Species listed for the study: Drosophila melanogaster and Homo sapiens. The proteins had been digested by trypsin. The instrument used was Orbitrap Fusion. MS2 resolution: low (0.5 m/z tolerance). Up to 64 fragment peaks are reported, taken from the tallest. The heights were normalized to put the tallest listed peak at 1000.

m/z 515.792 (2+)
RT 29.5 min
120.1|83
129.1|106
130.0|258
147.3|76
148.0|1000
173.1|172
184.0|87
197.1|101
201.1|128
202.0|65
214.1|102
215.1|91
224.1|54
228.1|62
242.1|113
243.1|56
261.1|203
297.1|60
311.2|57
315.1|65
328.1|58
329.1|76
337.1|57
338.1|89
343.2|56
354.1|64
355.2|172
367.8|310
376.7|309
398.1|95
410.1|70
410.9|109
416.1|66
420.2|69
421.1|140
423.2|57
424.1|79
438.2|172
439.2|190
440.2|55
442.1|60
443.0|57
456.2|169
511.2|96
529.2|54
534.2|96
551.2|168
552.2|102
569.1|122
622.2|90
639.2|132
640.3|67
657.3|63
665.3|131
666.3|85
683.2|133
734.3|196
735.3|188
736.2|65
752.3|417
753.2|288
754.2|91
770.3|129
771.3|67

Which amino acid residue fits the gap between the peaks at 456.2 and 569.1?
The difference is 112.9, which corresponds to leucine or isoleucine (L/I), residue mass 113.1.

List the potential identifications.
QLLTLNSLE
Reliability: almost certain, 99%

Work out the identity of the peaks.
y1 148.0; a2 214.1; b2-H2O 224.1; b2 242.1; y2 261.1; b3-H2O 337.1; b3-NH3 338.1; b3 355.2; b4-H2O 438.2; b4-NH3 439.2; b4-NH3 iso1 440.2; b4 456.2; b5-H2O 551.2; b5 569.1; b6-H2O 665.3; b6 683.2; b7-H2O 752.3; b7 770.3

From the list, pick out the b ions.
b2, b3, b4, b5, b6 and b7.

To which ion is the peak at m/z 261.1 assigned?
m/z 261.1 corresponds to y2, i.e. the last 2 residues (LE), charge 1+.

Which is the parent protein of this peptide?
AP complex subunit sigma (AP-2sigma, Q9GQM7, Drosophila melanogaster), residues 134 to 142.

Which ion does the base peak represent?
m/z 148.0, ion y1, the last residue (E), charge 1+.